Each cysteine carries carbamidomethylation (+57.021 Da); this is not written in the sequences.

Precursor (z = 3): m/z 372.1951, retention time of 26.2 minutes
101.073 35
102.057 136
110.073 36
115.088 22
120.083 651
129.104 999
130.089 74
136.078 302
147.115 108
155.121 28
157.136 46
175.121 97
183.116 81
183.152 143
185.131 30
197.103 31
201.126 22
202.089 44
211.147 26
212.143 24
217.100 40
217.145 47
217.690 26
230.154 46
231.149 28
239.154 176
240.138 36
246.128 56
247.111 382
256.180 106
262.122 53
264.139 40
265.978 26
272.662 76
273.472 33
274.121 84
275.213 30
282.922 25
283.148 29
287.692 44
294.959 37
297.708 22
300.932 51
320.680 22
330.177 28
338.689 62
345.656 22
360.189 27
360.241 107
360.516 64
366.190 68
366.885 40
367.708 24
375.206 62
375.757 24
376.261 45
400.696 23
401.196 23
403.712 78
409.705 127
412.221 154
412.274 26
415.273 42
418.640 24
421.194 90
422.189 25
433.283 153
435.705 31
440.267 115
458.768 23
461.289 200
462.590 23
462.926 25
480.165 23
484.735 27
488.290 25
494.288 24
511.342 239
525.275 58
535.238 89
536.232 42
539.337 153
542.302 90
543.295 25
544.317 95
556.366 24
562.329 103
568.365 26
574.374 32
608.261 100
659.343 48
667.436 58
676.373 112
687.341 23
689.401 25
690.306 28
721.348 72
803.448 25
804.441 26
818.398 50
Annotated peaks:
| m/z | ion |
|---|---|
| 147.12 | y1 +K |
| 275.21 | y2 +K |
| 376.26 | y3 +T |
| 433.28 | y4 +G |
| 217.15 | y4^2+ |
| 562.33 | y5 +E |
| 676.37 | y6 +N |
| 338.69 | y6^2+ |
| 412.22 | y7^2+ +F |
| 484.74 | b8^2+ |
| 129.10 | y1-18 |
| 130.09 | y1-17 |
| 415.27 | y4-18 |
| 544.32 | y5-18 |
| 272.66 | y5-18^2+ |
| 659.34 | y6-17 |
| 330.18 | y6-17^2+ |
| 403.71 | y7-17^2+ |
| 274.12 | b2-18 |
| 421.19 | b3-18 |
| 535.24 | b4-18 |
| 101.07 | a1 |
| 264.14 | a2 |
| 366.19 | precursor-18^3+ |
| 102.06 | Imm-E |
| 120.08 | Imm-F |
| 136.08 | Imm-Y |
Putative peptide: QYFNEGTKK
Posterior probability: 0.99
Modified residues: none
Error: +16.1 ppm
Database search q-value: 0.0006
Order taken from the database: Q1-Y2
Further peaks fit a co-eluting peptide: KALNDLTGKR [z=3] - y1 175.12, y3 360.24, y4 461.29, b5 542.30, y5 574.37, y6 689.40, y7 803.45

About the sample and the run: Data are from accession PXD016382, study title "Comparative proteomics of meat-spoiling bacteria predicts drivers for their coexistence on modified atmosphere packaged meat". The sample: material: bacterial cells; medium: meat simulation medium; time: exponential growth phase. The proteins underwent trypsin digestion. Peptides were fragmented with HCD and the spectra were recorded on Q Exactive HF-X.